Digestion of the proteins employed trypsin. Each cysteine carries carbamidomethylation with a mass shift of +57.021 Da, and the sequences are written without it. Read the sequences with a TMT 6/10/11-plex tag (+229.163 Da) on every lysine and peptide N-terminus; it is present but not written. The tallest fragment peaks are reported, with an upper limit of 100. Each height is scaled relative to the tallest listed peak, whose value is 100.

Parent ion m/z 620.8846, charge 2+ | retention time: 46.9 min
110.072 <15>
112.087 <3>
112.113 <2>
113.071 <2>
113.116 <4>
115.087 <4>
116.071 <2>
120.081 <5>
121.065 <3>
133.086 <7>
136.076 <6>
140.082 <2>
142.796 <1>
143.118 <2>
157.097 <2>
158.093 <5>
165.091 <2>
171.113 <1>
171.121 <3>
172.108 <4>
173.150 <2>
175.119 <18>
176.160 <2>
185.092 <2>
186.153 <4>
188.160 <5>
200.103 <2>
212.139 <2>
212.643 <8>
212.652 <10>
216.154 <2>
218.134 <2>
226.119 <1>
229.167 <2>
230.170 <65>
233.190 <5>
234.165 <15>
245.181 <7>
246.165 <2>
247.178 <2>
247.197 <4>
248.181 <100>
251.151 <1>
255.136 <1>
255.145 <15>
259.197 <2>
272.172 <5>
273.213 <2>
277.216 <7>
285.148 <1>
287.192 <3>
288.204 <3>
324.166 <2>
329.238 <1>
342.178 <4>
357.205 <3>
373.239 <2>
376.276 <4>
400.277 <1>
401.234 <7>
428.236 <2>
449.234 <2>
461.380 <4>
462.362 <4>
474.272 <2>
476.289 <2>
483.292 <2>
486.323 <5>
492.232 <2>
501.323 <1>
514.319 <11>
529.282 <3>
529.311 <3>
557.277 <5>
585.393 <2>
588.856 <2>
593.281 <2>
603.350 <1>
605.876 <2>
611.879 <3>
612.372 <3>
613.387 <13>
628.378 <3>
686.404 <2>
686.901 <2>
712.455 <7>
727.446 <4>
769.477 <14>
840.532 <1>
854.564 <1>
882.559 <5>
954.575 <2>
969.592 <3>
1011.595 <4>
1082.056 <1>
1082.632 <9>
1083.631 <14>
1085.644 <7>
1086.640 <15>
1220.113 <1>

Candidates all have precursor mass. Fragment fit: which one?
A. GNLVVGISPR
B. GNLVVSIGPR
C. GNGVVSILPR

A, peptide GNLVVGISPR. The number of matched b and y ions is 15 for A, 13 for B and 7 for C.

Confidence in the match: 99%
Identified fragments:
- imm. R-NH3, 112.087
- y1-NH3, 158.093
- y1, 175.119
- whole tag, 230.170
- y2-NH3, 255.145
- a1, 259.197
- y2, 272.172
- b1, 287.192
- y3-NH3, 342.178
- a2, 373.239
- b2, 401.234
- a3, 486.323
- b3, 514.319
- y5, 529.311
- a4, 585.393
- precursor-H2O++, 611.879
- precursor-NH3++, 612.372
- b4, 613.387
- y6, 628.378
- b5, 712.455
- y7, 727.446
- b6, 769.477
- y8, 840.532
- a7, 854.564
- b7, 882.559
- y9, 954.575
- b8, 969.592